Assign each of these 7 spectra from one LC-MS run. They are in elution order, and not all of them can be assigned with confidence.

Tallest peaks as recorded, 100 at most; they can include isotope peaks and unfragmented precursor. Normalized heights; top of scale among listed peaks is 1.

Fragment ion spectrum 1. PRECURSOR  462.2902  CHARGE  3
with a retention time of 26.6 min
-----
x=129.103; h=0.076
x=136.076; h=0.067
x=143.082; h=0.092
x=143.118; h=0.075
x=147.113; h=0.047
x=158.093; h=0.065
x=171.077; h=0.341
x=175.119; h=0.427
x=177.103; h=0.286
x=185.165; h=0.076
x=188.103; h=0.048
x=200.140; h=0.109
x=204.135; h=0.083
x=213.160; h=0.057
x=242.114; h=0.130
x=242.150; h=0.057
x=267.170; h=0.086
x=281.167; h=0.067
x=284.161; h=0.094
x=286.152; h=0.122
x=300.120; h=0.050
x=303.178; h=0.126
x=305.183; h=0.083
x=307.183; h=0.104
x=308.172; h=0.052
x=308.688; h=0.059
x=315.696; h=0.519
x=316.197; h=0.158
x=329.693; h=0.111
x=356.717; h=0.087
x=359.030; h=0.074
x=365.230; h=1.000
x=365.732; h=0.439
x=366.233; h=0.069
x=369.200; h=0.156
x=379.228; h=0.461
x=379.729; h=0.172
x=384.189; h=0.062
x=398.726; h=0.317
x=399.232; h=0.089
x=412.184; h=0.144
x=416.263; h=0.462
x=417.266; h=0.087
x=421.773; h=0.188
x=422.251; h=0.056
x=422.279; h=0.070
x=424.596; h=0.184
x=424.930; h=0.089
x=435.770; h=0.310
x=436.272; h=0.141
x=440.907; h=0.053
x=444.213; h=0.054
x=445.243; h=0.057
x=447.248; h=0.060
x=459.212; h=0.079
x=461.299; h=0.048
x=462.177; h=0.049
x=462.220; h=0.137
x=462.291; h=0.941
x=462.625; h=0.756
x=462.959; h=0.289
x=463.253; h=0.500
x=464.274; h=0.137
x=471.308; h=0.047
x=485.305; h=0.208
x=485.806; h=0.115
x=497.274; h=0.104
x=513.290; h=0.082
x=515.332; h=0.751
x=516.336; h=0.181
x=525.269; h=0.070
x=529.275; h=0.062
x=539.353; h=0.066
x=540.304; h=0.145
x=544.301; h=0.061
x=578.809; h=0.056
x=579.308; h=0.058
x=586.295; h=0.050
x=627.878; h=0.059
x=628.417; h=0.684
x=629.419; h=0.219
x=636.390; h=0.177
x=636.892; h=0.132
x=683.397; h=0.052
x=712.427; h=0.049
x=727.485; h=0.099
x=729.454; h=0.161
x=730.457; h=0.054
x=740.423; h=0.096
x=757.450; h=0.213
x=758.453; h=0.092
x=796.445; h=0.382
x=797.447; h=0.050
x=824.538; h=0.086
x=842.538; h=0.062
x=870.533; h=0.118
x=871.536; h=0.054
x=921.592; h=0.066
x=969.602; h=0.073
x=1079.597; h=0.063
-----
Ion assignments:
175.12 y1 +R
303.18 y2 +Q
416.26 y3 +L
515.33 y4 +V
628.42 y5 +I
727.49 y6 +V
824.54 y7 +P
921.59 y8 +P
539.35 y9++ +R
636.39 y10++ +H[+57.0215]
424.60 y10+++
308.17 b2 +LH[+57.0215]
464.27 b3 +R
281.17 b4++ +P
329.69 b5++ +P
757.45 b6 +V
379.23 b6++
870.53 b7 +I
435.77 b7++
969.60 b8 +V
485.31 b8++
158.09 y1-NH3
286.15 y2-NH3
627.88 y10-NH3++
447.25 b3-NH3
544.30 b4-NH3
740.42 b6-NH3
729.45 a6
842.54 a7
462.29 p+++
185.17 internal VI-CO
213.16 internal VI
242.15 internal LQ
379.73 b6++ iso1
417.27 y3 iso1
424.93 y10+++ iso1
436.27 b7++ iso1
462.63 p+++ iso1
462.96 p+++ iso2
485.81 b8++ iso1
516.34 y4 iso1
629.42 y5 iso1
636.89 y10++ iso1
730.46 a6 iso1
758.45 b6 iso1
871.54 b7 iso1
Ranked matches:
1. LH[+57.0215]RPPVIVLQR (fair)
2. [+57.0215]-LHRPPVIVLQR (speculative)
Neutral mass: 1383.849 Da

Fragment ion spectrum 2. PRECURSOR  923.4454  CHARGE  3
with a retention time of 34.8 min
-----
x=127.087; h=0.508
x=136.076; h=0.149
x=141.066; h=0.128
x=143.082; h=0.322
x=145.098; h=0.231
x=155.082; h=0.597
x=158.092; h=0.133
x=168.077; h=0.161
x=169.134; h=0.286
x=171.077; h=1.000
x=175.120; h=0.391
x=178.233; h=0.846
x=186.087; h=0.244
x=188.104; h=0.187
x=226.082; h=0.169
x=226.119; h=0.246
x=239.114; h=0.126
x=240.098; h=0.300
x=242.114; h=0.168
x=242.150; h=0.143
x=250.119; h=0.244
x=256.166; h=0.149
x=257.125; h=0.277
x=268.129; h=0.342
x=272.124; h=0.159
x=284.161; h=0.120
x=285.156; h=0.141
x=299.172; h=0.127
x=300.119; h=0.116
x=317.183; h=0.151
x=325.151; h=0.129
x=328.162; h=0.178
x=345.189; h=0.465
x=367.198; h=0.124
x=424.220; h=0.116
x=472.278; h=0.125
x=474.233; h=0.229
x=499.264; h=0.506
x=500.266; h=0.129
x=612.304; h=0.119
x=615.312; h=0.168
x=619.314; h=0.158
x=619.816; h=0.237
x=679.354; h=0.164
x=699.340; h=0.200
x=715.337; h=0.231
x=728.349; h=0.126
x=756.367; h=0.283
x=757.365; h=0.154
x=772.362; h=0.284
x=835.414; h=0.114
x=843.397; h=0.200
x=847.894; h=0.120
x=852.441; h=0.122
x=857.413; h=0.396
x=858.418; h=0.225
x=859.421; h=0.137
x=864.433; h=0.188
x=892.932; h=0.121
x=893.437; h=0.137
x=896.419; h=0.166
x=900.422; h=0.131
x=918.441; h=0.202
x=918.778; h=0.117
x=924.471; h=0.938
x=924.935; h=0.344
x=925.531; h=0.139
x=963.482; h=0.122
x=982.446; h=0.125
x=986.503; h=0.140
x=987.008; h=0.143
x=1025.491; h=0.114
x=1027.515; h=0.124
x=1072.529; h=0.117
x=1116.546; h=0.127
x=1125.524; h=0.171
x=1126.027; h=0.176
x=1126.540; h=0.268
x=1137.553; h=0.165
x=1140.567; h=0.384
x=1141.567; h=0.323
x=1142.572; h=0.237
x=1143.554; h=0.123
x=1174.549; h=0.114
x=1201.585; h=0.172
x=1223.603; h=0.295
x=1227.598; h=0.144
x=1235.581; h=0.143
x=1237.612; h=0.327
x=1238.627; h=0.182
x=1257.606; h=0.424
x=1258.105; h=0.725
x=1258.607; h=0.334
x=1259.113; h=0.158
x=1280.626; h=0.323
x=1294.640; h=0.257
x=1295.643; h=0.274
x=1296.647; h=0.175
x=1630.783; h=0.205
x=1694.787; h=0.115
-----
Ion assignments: nothing assigned
Ranked matches: no reliable match
Neutral mass: 2767.314 Da

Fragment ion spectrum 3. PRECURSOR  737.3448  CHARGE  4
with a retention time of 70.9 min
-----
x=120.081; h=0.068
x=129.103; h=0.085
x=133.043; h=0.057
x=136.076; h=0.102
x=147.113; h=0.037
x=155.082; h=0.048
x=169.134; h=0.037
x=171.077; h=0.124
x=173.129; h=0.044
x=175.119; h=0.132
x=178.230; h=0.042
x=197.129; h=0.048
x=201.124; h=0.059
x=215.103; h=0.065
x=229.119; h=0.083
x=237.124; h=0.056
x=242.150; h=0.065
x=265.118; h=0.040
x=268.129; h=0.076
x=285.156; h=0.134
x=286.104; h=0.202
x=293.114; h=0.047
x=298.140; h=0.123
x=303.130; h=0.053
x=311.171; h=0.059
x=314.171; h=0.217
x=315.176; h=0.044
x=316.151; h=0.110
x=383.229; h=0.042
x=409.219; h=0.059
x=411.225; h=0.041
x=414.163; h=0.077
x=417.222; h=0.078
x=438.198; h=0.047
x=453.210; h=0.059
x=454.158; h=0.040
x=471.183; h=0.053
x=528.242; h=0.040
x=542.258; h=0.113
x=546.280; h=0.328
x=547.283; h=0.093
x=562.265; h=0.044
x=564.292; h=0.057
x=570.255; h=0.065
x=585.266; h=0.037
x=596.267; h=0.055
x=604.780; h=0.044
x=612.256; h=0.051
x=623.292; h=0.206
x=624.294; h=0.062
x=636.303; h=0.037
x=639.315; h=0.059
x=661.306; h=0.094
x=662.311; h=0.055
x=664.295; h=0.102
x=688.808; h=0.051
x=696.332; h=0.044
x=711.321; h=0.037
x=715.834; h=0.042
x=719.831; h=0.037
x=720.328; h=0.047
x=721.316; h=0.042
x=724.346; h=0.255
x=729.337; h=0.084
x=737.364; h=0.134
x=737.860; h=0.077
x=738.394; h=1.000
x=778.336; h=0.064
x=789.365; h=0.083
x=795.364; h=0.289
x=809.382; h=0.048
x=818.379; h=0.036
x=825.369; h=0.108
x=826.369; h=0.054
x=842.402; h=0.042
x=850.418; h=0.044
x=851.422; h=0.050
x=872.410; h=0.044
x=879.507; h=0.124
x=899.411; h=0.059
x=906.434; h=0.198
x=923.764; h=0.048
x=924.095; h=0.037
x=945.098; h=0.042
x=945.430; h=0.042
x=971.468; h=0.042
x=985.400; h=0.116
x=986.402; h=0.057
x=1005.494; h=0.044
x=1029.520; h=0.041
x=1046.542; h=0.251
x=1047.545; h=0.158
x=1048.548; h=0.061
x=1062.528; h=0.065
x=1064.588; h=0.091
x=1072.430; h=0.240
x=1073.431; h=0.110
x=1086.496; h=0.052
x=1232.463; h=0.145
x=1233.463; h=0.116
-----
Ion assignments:
175.12 y1 +R
409.22 y3 +FS
546.28 y4 +H
661.31 y5 +D
789.37 y6 +Q
229.12 b2 +ID
316.15 b3 +S
1005.49 b17++
971.47 y8-CH4SO
1086.50 y9-CH4SO
623.29 y10-H2O++
688.81 y11-H2O++
298.14 b3-H2O
411.23 b4-H2O
201.12 a2
120.08 immonium F
547.28 y4 iso1
662.31 y5 iso1
Ranked matches:
1. IDSLLEN[+0.9840]DRQQTHMLDVM[+15.9949]QDHFSR via the M+1 peak (fair)
2. IDSLLENDRQ[+0.9840]QTHMLDVM[+15.9949]QDHFSR via the M+1 peak (speculative)
Neutral mass: 2945.350 Da (M+1 peak)

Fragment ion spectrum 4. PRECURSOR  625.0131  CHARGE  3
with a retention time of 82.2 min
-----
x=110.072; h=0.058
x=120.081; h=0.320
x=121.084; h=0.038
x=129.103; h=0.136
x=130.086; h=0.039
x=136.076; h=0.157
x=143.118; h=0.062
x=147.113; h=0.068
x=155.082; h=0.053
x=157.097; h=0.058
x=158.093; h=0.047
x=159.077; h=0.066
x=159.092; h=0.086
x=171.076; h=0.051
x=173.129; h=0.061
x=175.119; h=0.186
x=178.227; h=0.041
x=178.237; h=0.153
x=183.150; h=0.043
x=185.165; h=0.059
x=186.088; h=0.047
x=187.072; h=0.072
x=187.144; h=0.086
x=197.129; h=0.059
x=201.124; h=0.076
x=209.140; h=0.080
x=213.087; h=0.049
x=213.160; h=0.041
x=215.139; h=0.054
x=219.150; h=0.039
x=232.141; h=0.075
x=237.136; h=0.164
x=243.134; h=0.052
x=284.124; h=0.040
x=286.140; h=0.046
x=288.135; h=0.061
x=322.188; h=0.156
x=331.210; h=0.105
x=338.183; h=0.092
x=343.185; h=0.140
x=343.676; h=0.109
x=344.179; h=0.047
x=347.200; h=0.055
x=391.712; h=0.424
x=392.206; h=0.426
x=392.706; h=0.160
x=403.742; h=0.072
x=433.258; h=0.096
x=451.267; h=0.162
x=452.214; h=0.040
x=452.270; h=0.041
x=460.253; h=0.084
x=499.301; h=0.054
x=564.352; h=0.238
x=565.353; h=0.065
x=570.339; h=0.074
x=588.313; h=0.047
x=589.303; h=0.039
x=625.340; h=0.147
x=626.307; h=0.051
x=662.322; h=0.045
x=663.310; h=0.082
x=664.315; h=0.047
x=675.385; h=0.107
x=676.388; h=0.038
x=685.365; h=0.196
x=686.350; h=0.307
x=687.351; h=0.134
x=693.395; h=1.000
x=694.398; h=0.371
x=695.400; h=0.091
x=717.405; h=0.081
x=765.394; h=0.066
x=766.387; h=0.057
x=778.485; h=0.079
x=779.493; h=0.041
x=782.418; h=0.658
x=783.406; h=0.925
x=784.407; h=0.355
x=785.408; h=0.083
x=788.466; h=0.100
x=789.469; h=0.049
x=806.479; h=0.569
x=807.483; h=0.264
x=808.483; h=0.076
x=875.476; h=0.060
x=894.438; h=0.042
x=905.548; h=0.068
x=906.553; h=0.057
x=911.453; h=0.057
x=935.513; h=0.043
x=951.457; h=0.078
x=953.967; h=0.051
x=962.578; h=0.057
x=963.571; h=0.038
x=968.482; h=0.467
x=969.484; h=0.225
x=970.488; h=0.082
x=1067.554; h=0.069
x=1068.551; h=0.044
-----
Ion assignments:
175.12 y1 +R
232.14 y2 +G
331.21 y3 +V
460.25 y4 +E
588.31 y5 +Q
685.37 y6 +P
343.19 y6++
782.42 y7 +P
391.71 y7++
911.45 y8 +Q[+0.9840]
968.48 y9 +G
1067.55 y10 +V
237.14 b2 +HV
338.18 b3 +T
451.27 b4 +I
564.35 b5 +I
693.40 b6 +E
347.20 b6++
806.48 b7 +L
403.74 b7++
905.55 b8 +V
962.58 b9 +G
158.09 y1-NH3
765.39 y7-NH3
894.44 y8-NH3
951.46 y9-NH3
433.26 b4-H2O
675.39 b6-H2O
788.47 b7-H2O
209.14 a2
778.49 a7
129.10 internal VG-CO
157.10 internal VG
159.08 internal GQ[+0.9840]-CO
173.13 internal VT-CO
185.17 internal LV-CO
187.07 internal GQ[+0.9840]
187.14 internal TI-CO
197.13 internal TI-H2O
201.12 internal VT
213.16 internal LV
215.14 internal TI
243.13 internal IE
284.12 internal GQ[+0.9840]P
286.14 internal VGQ[+0.9840]
452.21 internal Q[+0.9840]PPQ
110.07 immonium H
452.27 b4 iso1
565.35 b5 iso1
676.39 b6-H2O iso1
694.40 b6 iso1
695.40 b6 iso2
779.49 a7 iso1
789.47 b7-H2O iso1
807.48 b7 iso1
808.48 b7 iso2
906.55 b8 iso1
969.48 y9 iso1
970.49 y9 iso2
1068.55 y10 iso1
Ranked matches:
1. HVTIIELVGQ[+0.9840]PPQEVGR (fair)
2. HVTIIELVGQPPQ[+0.9840]EVGR (speculative)
Neutral mass: 1872.017 Da

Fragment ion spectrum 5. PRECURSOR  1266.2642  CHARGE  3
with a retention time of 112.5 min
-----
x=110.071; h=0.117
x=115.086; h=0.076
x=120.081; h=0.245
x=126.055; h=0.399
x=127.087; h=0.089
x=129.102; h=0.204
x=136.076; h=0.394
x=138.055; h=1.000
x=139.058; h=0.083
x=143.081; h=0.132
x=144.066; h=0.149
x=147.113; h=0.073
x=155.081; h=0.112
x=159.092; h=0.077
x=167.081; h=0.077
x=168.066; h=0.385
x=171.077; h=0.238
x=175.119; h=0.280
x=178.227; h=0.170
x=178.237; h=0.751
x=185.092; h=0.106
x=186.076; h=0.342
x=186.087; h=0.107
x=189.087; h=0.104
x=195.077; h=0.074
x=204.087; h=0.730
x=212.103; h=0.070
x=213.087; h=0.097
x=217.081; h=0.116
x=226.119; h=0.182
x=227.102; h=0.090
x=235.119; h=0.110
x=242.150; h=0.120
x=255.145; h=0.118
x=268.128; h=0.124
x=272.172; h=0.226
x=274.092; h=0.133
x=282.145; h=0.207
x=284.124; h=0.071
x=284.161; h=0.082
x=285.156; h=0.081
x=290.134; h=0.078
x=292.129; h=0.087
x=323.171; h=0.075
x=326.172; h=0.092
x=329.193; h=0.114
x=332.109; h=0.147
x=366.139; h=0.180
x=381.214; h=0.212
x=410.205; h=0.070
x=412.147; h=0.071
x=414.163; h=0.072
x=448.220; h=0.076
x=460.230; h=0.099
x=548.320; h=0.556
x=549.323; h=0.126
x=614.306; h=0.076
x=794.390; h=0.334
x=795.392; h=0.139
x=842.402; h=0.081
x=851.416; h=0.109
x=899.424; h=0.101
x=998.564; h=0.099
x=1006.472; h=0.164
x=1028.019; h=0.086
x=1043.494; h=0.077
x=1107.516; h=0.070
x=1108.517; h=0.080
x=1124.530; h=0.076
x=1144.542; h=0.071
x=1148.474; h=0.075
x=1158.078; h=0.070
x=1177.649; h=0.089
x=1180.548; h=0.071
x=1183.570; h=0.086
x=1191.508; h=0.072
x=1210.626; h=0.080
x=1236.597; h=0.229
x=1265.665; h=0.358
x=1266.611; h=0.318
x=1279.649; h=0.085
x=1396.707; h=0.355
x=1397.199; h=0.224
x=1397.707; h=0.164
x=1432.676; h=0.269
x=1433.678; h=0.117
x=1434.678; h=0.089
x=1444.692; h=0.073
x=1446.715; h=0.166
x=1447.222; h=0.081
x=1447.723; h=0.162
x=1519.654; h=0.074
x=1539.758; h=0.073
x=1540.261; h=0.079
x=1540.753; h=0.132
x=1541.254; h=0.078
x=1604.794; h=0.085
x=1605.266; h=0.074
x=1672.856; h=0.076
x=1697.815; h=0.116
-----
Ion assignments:
175.12 y1 +R
272.17 y2 +P
548.32 y4 +YL
794.39 y6 +MD
1006.47 y8 +PD
1107.52 y9 +T
1432.68 y12 +PEV
1446.72 y24++
1539.76 y26++ +GE
217.08 b2 +SE
332.11 b3 +D
255.15 y2-NH3
323.17 y5-H2O++
189.09 a2
186.09 internal AGG
326.17 internal PEV
110.07 immonium H
120.08 immonium F
136.08 immonium Y
549.32 y4 iso1
795.39 y6 iso1
1108.52 y9 iso1
1433.68 y12 iso1
1434.68 y12 iso2
1447.22 y24++ iso1
1447.72 y24++ iso2
1540.26 y26++ iso1
1540.75 y26++ iso2
1541.25 y26++ iso3
Ranked matches:
1. SEDAGGAEGETPHMLLRPHVFMPEVTPDMDYLPR via the M+2 peak (good)
PTMs: none; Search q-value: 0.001; Neutral mass: 3795.771 Da (M+2 peak)

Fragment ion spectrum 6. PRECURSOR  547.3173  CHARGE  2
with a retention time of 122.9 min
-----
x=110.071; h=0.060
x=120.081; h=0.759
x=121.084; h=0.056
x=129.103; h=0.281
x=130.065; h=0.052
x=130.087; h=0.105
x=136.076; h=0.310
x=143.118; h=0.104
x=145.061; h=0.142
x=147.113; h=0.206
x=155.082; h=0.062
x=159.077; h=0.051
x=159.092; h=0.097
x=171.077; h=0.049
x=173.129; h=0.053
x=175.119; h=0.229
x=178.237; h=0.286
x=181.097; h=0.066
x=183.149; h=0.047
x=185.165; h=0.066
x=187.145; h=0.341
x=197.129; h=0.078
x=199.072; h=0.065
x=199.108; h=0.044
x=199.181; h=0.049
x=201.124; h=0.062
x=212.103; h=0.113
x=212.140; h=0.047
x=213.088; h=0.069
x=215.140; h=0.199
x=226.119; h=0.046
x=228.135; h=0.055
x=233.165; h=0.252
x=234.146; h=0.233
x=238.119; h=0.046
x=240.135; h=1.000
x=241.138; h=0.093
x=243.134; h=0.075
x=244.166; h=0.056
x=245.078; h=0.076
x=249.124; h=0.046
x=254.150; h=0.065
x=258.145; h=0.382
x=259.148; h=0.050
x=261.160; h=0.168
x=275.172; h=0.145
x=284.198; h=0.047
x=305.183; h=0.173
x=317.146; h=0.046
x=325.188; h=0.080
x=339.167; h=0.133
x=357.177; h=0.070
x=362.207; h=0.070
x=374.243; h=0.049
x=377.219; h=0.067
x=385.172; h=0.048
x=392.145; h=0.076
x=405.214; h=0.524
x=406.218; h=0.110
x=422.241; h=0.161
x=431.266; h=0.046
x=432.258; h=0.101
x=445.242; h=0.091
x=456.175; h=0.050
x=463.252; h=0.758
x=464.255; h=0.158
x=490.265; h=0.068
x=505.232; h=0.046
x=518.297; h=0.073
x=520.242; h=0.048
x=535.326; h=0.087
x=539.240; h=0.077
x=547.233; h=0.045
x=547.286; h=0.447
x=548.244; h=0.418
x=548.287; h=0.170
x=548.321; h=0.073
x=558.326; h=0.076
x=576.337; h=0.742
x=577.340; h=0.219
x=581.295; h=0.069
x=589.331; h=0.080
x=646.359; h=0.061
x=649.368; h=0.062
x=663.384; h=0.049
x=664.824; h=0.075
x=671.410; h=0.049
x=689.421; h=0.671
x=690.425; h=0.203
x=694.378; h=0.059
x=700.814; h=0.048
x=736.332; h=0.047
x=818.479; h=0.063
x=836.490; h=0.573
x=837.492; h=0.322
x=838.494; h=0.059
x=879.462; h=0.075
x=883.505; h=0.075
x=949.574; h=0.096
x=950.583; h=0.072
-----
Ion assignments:
147.11 y1 +K
234.15 y2 +S
305.18 y3 +A
463.25 y5 +GT
576.34 y6 +L
689.42 y7 +L
836.49 y8 +F
949.57 y9 +L
145.06 b1 +[+43.0058]-T
258.15 b2 +L
405.21 b3 +F
518.30 b4 +L
129.10 y1-H2O
130.09 y1-NH3
445.24 y5-H2O
558.33 y6-H2O
671.41 y7-H2O
818.48 y8-H2O
240.14 b2-H2O
377.22 a3
159.08 internal GT
233.17 internal LF-CO
261.16 internal LF
284.20 internal LLG
317.15 internal GTAS
374.24 internal LFL
431.27 internal FLLG
120.08 immonium F
121.08 immonium F iso1
241.14 b2-H2O iso1
259.15 b2 iso1
406.22 b3 iso1
464.26 y5 iso1
577.34 y6 iso1
690.43 y7 iso1
837.49 y8 iso1
838.49 y8 iso2
950.58 y9 iso1
Ranked matches:
1. [+43.0058]-TLFLLGTASK (good)
PTMs: carbamylation on the N-terminus; Precursor mass error: +2.0 ppm; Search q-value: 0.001; Neutral mass: 1092.620 Da

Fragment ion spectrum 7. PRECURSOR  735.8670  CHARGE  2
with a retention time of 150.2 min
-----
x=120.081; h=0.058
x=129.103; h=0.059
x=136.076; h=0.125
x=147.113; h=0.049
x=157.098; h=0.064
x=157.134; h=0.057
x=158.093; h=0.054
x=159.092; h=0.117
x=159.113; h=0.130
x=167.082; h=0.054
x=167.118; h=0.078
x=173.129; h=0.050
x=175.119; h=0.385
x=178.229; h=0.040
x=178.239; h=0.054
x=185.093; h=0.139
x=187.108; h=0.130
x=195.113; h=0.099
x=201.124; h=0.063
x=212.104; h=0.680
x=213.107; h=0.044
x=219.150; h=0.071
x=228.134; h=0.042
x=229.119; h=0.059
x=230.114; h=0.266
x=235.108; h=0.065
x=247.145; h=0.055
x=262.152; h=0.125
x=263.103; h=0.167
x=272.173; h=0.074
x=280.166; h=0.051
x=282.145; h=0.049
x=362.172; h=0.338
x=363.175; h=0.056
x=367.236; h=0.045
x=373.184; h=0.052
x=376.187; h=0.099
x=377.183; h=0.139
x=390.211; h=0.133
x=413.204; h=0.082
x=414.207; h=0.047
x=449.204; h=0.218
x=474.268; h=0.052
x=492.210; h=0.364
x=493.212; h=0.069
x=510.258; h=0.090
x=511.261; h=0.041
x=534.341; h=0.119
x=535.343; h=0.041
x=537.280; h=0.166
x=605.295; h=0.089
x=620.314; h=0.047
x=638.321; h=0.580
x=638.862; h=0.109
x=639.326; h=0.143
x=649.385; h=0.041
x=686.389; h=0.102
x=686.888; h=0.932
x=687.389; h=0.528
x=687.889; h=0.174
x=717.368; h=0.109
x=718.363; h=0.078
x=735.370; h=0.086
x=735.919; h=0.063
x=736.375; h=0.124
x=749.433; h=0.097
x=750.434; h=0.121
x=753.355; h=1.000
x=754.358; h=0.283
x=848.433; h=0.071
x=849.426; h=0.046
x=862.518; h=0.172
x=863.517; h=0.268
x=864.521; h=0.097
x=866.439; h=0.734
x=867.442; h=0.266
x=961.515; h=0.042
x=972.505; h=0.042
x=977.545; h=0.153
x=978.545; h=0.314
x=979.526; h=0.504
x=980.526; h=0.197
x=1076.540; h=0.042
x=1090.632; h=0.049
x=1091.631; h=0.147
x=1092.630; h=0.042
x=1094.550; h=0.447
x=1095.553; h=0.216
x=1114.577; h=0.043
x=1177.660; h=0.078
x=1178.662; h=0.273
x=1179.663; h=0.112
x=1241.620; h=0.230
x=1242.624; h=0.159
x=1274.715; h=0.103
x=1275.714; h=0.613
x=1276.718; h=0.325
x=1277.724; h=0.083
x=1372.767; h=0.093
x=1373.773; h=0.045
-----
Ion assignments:
175.12 y1 +R
262.15 y2 +S
390.21 y3 +Q
537.28 y4 +F
638.32 y5 +T
753.36 y6 +D
866.44 y7 +I
979.53 y8 +L
1094.55 y9 +D
1241.62 y10 +F
230.11 b2 +[+43.0058]-SV
377.18 b3 +F
492.21 b4 +D
605.30 b5 +L
158.09 y1-NH3
373.18 y3-NH3
620.31 y5-H2O
848.43 y7-H2O
961.52 y8-H2O
1076.54 y9-H2O
212.10 b2-H2O
201.12 internal DL-CO
219.15 internal VF-CO
229.12 internal DL
235.11 internal FD-CO
247.15 internal VF
263.10 internal FD
362.17 internal VFD
376.19 internal FDL
120.08 immonium F
213.11 b2-H2O iso1
363.18 internal VFD iso1
493.21 b4 iso1
639.33 y5 iso1
754.36 y6 iso1
867.44 y7 iso1
980.53 y8 iso1
1095.55 y9 iso1
1242.62 y10 iso1
Ranked matches:
1. [+43.0058]-SVFDLIDTFQSR (good)
PTMs: carbamylation on the N-terminus; Precursor mass error: +3.0 ppm; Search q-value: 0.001; Neutral mass: 1469.719 Da

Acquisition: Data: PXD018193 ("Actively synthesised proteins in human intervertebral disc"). The sample was prepared from Homo sapiens. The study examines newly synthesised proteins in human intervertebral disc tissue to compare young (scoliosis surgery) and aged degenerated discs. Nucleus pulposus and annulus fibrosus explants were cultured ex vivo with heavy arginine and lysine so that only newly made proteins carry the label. Experimental condition: material: nucleus pulposus; treatment: ex vivo explant culture with heavy arginine and lysine in hypoxia (1% oxygen); time: 7 days; medium: arginine- and lysine-free alpha-MEM with 10% dialysed FBS, Arg6 and Lys4. Digestion enzyme: trypsin. Acquired on Orbitrap Fusion Lumos with HCD.